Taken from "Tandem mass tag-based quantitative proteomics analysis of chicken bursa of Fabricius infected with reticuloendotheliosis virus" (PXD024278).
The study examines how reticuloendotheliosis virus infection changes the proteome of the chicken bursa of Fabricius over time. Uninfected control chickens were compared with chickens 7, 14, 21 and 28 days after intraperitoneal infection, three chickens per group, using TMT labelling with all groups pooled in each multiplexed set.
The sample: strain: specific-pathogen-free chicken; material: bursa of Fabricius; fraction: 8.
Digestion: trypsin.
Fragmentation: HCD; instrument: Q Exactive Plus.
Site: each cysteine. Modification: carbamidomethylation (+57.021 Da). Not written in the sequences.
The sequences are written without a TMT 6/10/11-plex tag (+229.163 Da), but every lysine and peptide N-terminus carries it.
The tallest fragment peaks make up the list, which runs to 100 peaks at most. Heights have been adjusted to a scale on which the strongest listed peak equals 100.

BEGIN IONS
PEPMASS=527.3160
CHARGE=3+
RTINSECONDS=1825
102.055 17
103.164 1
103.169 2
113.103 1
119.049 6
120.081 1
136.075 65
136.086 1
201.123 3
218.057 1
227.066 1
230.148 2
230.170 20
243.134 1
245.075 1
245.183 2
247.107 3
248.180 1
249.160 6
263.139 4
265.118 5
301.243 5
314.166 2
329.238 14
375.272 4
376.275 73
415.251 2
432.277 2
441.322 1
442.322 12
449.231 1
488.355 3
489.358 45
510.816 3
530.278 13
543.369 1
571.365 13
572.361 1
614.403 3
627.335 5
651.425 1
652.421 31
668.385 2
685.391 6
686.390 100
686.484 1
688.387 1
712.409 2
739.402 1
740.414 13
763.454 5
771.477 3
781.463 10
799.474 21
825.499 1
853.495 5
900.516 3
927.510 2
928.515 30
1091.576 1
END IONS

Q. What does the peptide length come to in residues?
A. Length: 9 residues.

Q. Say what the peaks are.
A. 376.275 is y1 +K; 489.358 is y2 +L; 245.183 is y2++; 652.421 is y3 +Y; 781.463 is y4 +E; 329.238 is b1 +V; 442.322 is b2 +I; 571.365 is b3 +E; 686.390 is b4 +D; 799.474 is b5 +I; 928.515 is b6 +E; 1091.576 is b7 +Y; 763.454 is y4-H2O; 668.385 is b4-H2O; 301.243 is a1; 543.369 is a3; 771.477 is a5; 900.516 is a6; 227.066 is int(ED-H2O); 243.134 is int(IE); 245.075 is int(ED); 102.055 is E immonium; 136.075 is Y immonium; 230.170 is cleaved tag

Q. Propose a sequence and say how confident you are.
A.
* VIEDIEYLK, very high, 99%

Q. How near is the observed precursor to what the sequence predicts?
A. Theoretical m/z = 527.3164, thus error = -0.8 ppm.

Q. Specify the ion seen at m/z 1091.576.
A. Ion b7 is the peak at m/z 1091.576: the first 7 residues (VIEDIEY), charge 1+.